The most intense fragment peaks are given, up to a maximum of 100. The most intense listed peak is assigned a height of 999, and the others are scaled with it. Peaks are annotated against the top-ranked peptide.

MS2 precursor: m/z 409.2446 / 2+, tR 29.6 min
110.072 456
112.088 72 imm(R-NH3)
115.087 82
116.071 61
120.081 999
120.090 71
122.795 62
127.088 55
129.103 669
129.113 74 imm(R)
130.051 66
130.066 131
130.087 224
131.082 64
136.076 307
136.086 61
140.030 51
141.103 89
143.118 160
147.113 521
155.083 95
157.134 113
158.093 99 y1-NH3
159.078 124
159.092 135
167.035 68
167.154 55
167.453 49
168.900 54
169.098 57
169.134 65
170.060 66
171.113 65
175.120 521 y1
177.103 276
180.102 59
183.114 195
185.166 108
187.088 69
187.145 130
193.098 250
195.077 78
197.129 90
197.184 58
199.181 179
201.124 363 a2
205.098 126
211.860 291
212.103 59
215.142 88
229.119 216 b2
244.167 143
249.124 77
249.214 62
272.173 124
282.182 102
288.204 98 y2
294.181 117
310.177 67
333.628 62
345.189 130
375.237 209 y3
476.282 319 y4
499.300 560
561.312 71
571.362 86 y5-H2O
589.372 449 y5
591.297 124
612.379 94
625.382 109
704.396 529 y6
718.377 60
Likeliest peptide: IDLTSLR
Match confidence: 0.45
Also possible: LDITSIR, 0.45; LDLSKNK, 0.05

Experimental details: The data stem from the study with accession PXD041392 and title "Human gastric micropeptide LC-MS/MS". Sample organism: Homo sapiens. Digestion was done with trypsin. Instrument | Orbitrap Fusion Lumos.